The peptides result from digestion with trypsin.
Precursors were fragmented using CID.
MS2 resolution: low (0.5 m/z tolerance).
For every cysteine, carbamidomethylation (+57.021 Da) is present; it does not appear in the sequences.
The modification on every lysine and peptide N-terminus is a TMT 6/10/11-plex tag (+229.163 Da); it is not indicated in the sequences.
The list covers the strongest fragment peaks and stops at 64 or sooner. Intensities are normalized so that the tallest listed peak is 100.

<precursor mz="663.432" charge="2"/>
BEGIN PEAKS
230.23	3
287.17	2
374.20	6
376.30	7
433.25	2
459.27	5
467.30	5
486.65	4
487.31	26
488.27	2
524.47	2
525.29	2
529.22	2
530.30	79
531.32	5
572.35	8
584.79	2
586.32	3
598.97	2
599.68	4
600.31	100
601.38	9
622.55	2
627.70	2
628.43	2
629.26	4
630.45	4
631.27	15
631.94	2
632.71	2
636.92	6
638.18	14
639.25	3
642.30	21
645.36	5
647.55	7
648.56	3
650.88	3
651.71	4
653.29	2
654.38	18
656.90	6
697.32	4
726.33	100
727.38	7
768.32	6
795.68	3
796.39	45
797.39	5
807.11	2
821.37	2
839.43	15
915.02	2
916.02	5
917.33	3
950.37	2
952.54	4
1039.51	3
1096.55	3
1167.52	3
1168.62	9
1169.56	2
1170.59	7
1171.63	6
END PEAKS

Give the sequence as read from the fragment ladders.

Precursor neutral mass is 1324.849 Da (m/z 663.432, charge state 2+).

y ions: C-terminus first, starting mass water plus a proton (19.018):
y1 376.30: +357.28 = K(+229.16)
y2 433.25: +56.95 = G
y3 530.30: +97.05 = P
y4 629.26: +98.96 = V
y5 726.33: +97.07 = P
y6 839.43: +113.10 = L/I
y7 952.54: +113.11 = L/I
y8 1039.51: +86.97 = S
Last y -> MH+ (whole peptide): 286.35 = G with the terminal +229.16

Starting from a proton (1.007), the b series reads from the N-terminus:
b2 374.20: +373.19 = a mass that would fit G + S, after taking off the terminal +229.16
b3 487.31: +113.11 = L/I
b4 600.31: +113.00 = L/I
b5 697.32: +97.01 = P
b6 796.39: +99.07 = V
MH+ - H2O - last b ion: 511.46 = an unassigned stretch

The peptide comes out as GSLLPVPGK, calculated mass 1324.848 Da. The masses do not tell L from I, so that choice is not read from the ladders.

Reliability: confident, 99%
Matched peaks: 376.30: y1 | 433.25: y2 | 530.30: y3 | 629.26: y4 | 726.33: y5 | 839.43: y6 | 952.54: y7 | 1039.51: y8 | 374.20: b2 | 487.31: b3 | 600.31: b4 | 697.32: b5 | 796.39: b6 | 459.27: a3 | 572.35: a4 | 654.38: precursor-18^2 | 488.27: b3 iso1 | 531.32: y3 iso1 | 601.38: b4 iso1 | 727.38: y5 iso1 | 797.39: b6 iso1